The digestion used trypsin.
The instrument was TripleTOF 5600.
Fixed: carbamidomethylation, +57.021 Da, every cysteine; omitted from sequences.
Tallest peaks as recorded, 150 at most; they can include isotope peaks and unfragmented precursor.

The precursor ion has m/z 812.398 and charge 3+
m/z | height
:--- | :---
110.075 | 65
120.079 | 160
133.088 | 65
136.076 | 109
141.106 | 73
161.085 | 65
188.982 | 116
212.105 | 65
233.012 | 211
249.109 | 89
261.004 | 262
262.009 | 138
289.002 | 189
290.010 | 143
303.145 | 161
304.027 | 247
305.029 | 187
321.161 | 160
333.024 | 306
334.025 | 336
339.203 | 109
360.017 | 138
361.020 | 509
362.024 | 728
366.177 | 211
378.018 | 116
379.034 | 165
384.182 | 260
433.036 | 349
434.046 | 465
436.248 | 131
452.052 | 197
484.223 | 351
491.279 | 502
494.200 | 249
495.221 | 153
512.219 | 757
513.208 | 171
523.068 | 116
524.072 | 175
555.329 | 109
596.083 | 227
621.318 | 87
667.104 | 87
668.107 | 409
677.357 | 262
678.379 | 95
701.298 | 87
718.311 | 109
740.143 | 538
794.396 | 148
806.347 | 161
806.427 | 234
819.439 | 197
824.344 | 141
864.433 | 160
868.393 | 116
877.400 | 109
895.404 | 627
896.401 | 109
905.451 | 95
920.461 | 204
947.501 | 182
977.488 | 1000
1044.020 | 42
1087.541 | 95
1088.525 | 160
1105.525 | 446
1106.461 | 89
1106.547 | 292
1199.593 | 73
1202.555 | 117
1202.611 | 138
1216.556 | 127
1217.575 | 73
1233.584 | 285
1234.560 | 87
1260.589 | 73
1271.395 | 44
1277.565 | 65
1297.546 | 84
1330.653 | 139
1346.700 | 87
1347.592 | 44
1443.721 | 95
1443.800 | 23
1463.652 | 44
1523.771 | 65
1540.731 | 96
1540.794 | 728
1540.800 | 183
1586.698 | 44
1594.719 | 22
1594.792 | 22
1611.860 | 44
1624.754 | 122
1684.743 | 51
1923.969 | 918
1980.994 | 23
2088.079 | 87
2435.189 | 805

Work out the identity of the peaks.
F immonium	120.079
Y immonium	136.076
PGG internal	212.105
PLQ internal	339.203
y5	491.279
b5-H2O	494.200
SFYP internal	495.221
b5	512.219
y6	677.357
b9-H2O	806.347
y15++	806.427
b9	824.344
b10-H2O	877.400
b10	895.404
b10 iso1	896.401
y18-NH3++	905.451
y8	920.461
y9	977.488
y20++	1044.020
y10-H2O	1087.541
y10-NH3	1088.525
y10	1105.525
y11-NH3	1216.556
y11	1233.584
b14	1330.653
y12	1346.700
y13	1443.721
y14-NH3	1523.771
y14	1540.794
y15-NH3	1594.792
y15	1611.860
y19	1923.969
parent	2435.189

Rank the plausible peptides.
GGSFYPGGTAPPLQQGGWWGTSVK (firm)

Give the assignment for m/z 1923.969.
Ion: y19. m/z: 1923.969. Corresponds to the last 19 residues (PGGTAPPLQQGGWWGTSVK), charge 1+.

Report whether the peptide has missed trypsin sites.
No missed cleavages.

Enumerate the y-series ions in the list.
y5, y6, y8, y9, y10, y11, y12, y13, y14, y15, y19 and y20.